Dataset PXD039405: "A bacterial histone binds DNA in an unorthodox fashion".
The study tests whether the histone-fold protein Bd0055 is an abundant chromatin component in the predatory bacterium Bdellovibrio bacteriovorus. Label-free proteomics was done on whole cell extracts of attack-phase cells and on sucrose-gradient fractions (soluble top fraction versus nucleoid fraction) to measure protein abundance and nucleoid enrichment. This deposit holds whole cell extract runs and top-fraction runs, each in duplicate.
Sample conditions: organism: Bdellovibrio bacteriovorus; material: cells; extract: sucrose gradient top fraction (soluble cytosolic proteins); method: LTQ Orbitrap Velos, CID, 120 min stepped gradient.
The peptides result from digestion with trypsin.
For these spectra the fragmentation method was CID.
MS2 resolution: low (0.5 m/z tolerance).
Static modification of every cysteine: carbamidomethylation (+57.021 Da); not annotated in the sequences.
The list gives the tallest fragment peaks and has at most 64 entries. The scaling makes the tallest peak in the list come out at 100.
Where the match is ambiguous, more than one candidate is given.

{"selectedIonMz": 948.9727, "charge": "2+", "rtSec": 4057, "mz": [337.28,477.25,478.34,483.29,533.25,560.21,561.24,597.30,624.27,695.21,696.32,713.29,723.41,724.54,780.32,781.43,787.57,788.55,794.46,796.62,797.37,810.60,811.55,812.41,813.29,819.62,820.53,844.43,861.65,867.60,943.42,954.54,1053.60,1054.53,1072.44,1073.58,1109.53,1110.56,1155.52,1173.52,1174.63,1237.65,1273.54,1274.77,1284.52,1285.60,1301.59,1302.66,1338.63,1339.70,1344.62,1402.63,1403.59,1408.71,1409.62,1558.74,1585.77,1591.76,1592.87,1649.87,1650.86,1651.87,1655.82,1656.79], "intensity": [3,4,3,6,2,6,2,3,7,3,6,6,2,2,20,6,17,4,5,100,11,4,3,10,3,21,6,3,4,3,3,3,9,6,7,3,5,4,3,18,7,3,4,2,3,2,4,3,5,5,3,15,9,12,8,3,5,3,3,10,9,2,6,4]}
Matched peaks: y_6 624.27, y_15^2+ 780.32, y_16-H2O^2+ 819.62, y_8 844.43, y_9 943.42, b_9 954.54, b_10 1053.60, y_10 1072.44, y_10 isotope 1073.58, y_11-H2O 1155.52, y_11 1173.52, y_11 isotope 1174.63, b_12 1273.54, y_12-NH3 1284.52, y_12-NH3 isotope 1285.60, y_12 1301.59, y_12 isotope 1302.66, y_13 1402.63, y_13 isotope 1403.59, y_15 1558.74, b_16 1649.87, b_16 isotope 1650.86, y_16 1655.82, y_16 isotope 1656.79
Suggested sequence: KLPGVTQTEVGYM(+15.99)GGDTK 0.99
Modifications: oxidation on M13
Chemical formula: C81H133N21O29S
Precursor error: +0.5 ppm
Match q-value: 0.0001
Protein match: Peptide methionine sulfoxide reductase MsrA (msrA, Q6MP12)
Protein positions: 55-72
Organism: Bdellovibrio bacteriovorus
Neutral mass: 1895.931 Da
Order not shown by the fragments: K1-L2, G4-V5, G11-Y12, M13-D16, T17-K18